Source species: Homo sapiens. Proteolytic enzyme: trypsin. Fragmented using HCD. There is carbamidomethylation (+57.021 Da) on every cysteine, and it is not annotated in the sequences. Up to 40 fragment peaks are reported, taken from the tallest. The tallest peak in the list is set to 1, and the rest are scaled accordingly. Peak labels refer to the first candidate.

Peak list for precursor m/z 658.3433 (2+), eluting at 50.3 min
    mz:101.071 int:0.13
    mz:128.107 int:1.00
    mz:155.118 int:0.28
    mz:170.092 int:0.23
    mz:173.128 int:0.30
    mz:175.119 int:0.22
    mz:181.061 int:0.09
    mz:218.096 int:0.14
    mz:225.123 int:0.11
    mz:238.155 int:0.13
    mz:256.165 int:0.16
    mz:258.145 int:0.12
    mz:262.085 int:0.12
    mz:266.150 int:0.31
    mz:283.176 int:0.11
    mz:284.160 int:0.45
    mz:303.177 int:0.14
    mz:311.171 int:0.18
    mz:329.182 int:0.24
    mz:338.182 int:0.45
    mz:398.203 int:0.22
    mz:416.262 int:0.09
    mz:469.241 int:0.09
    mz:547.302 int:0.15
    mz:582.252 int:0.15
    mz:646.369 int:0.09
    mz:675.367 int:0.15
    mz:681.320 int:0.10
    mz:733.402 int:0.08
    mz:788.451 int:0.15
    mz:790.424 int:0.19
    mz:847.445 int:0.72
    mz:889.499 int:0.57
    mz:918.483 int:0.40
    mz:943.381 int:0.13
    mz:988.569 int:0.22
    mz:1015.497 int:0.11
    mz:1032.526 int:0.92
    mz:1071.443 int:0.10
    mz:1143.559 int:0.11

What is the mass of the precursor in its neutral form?
1314.672 Da = 2 × (m/z − 1.00728).

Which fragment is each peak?
101.071 is imm Q, 128.107 is a(1), 175.119 is y(1), 256.165 is a(2), 266.150 is b(2)-H2O, 284.160 is b(2), 303.177 is y(2), 398.203 is b(3), 416.262 is y(3), 469.241 is b(4), 547.302 is y(4), 646.369 is y(5), 733.402 is y(6), 790.424 is y(7), 847.445 is y(8), 918.483 is y(9), 1015.497 is y(10)-NH3, 1032.526 is y(10), 1143.559 is y(11)-NH3

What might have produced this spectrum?
  [Acetyl]-IQNAGGSVMIQR	0.99

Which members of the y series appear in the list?
y1, y2, y3, y4, y5, y6, y7, y8, y9 and y10.